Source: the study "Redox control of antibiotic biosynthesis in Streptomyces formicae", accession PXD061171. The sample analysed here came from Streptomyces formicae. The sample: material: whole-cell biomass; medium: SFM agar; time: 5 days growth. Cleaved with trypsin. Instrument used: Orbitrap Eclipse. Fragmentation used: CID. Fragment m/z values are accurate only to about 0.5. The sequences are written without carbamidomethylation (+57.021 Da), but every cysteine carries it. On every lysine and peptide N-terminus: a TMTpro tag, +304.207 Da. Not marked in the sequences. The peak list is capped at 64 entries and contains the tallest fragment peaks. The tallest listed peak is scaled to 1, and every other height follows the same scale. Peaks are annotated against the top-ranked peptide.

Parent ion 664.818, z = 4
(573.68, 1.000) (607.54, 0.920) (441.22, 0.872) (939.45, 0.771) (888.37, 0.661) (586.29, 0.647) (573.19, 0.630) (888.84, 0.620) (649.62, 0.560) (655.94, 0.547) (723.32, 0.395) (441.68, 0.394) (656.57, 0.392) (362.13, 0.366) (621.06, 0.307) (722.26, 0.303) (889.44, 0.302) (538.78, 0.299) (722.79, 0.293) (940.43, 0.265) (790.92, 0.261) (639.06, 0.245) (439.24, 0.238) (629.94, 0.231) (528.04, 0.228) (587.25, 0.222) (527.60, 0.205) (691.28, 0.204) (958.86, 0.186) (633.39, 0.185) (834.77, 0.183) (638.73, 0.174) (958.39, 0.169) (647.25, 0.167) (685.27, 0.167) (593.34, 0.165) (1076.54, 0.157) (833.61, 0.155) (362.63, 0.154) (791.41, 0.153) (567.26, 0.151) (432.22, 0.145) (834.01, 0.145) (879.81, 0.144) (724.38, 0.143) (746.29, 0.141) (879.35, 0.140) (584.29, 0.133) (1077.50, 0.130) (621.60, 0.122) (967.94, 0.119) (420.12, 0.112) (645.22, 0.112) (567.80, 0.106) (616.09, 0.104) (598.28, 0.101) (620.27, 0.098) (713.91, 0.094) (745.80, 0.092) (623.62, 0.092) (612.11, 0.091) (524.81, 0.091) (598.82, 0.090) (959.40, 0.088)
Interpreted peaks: 439.24 y3 +YTR | 586.29 y4 +F | 723.32 y5 +H | 362.13 y5^2 | 441.22 y7^2 +GT | 584.29 y10^2 +GND | 722.26 y12^2 +IY | 790.92 y13^2 +H | 573.68 y14^3 +H | 420.12 b1 +D | 620.27 b3 +SL | 939.45 b6 +FGD | 1076.54 b7 +H | 538.78 b7^2 | 607.54 b8^2 +H | 888.37 b13^2 | 587.25 y4+i | 724.38 y5+i | 940.43 b6+i | 1077.50 b7+i
Sequence: DSLFGDHHIYGNDGTHFYTR, 0.99
Modified residues: only the fixed ones
Elemental formula: C113[13C]7H167N31[15N]2O36
Monoisotopic mass: 2655.2427 Da
Intensity explained: 47%
Backbone bonds with an ion: 10 of 19
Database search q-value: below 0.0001
Protein match: methylmalonate-semialdehyde dehydrogenase (CoA acylating) (KY5_2882c, A0A291Q7Y1)
Measured neutral mass: 2655.243 Da